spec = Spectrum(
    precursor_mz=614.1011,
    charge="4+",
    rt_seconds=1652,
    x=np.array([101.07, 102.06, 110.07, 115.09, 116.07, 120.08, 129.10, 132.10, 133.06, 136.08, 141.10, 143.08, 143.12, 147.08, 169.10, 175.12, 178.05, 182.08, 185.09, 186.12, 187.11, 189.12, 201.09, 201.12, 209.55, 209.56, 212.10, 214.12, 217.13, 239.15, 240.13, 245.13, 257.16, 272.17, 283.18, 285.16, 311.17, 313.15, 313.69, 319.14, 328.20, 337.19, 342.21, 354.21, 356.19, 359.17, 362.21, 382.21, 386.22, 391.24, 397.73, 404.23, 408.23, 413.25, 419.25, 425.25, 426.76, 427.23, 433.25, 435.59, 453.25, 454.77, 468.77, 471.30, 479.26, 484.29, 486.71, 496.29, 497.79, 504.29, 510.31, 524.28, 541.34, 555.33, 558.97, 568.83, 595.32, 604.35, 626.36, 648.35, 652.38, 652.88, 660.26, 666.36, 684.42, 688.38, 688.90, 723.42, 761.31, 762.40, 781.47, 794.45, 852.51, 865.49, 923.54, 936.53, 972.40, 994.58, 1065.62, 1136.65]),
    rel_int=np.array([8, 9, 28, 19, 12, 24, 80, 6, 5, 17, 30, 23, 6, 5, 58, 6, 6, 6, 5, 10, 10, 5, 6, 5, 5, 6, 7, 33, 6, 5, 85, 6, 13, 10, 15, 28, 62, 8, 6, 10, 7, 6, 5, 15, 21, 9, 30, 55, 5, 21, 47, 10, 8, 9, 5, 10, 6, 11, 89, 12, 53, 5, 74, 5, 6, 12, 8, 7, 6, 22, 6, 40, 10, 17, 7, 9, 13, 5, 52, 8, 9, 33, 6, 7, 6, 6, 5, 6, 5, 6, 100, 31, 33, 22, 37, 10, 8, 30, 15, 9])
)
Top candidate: KAAAAAAAPAAAAAAPAAAAAAPAAAAKPR, probability 99%
Molecular formula: C107H181N35O31
Calculated mass: 2452.3663 Da
Precursor error: +3.7 ppm
Intensity explained: 67%
Bond coverage: 22 of 29
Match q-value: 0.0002
Protein: H15 domain-containing protein (BOX15_Mlig024387g2, A0A267EZY1)
Measured neutral mass: 2452.375 Da
Peak assignments:
115.09  AA-CO internal
141.10  AP-CO internal
143.08  AA internal
169.10  AP internal
175.12  y1
214.12  AAA internal
240.13  AAP internal
272.17  y2
285.16  AAAA internal
311.17  AAAP internal
313.69  b8++
342.21  b4
362.21  b9++
382.21  PAAAA internal
391.24  y8++
397.73  b10++
413.25  b5
426.76  y9++
433.25  b11++
435.59  y15+++
453.25  PAAAAA internal
468.77  b12++
471.30  y4
484.29  b6
497.79  y11++
504.29  b13++
510.31  PAAAAK internal
555.33  b7
568.83  y13++
604.35  y14++
626.36  b8
652.88  y15++
684.42  y7
723.42  b9
781.47  y8
794.45  b10
852.51  y9
865.49  b11
923.54  y10
936.53  b12
994.58  y11
1065.62  y12
1136.65  y13

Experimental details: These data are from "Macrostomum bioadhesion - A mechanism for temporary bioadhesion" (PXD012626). The origin of the sample is Macrostomum lignano. Sample conditions: strain: DV1; material: tail tissue; extract: deglycosylated. Proteins were cut into peptides with Lys-N. The mass spectrometer used was Q Exactive, with HCD as the fragmentation method.